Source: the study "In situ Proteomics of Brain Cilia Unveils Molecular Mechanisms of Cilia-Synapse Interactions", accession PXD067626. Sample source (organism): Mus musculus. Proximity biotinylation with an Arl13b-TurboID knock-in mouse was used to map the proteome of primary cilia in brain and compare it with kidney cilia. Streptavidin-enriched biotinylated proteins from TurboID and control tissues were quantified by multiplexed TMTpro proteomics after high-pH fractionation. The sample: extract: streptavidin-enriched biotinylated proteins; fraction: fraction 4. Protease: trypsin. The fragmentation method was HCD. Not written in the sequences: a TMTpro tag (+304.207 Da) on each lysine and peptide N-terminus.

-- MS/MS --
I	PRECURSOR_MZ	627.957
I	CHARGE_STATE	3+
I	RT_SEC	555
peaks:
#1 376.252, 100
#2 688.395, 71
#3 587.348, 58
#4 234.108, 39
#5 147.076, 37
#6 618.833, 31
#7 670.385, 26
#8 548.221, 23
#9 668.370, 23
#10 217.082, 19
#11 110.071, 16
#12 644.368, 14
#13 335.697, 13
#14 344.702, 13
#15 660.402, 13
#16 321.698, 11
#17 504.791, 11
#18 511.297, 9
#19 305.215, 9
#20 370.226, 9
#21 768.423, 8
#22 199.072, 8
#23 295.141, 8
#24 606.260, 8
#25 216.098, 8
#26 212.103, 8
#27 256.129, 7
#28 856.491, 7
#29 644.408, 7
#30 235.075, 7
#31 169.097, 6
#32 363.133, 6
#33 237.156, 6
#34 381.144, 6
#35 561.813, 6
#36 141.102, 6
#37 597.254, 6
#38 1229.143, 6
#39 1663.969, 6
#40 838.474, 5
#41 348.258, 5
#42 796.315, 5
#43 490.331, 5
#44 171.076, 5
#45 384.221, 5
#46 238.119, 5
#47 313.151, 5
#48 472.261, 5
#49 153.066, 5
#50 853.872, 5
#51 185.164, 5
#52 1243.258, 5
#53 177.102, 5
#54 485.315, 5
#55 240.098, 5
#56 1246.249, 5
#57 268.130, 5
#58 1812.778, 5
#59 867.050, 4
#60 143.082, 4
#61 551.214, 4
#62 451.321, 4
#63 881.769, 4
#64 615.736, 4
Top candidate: APNTPASGANGDGSM[Oxidation]SQ
Assignment confidence: 90%
PTMs: oxidation on M15
Elemental formula: C68[13C]7H121N21[15N]2O31S
Theoretical neutral mass: 1880.8495 Da
Share of listed intensity explained: 59%
Cleavages seen: 7 of 16
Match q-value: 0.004
Protein match: Protease 1 (P15636)
Residues: 287-303
Species: Achromobacter lyticus
Observed mass: 1880.849 Da
Peptide ends: one end was not made by the enzyme
Order not shown by the fragments: P2-N3, P5-A6, S7-S14
Ions assigned:
147.076 y1
234.108 y2
381.144 y3
376.252 b1
587.348 b3
688.395 b4
856.491 b6
216.098 y2-H2O
217.082 y2-NH3
363.133 y3-H2O
670.385 b4-H2O
768.423 b5-NH3
838.474 b6-H2O
348.258 a1
660.402 a4
141.102 PA-CO internal
169.097 PA internal
212.103 PN internal
235.075 SM[Oxidation] internal
238.119 PAS-H2O internal
256.129 PAS internal
295.141 PNT-H2O internal
313.151 PNT internal
305.215 tag ion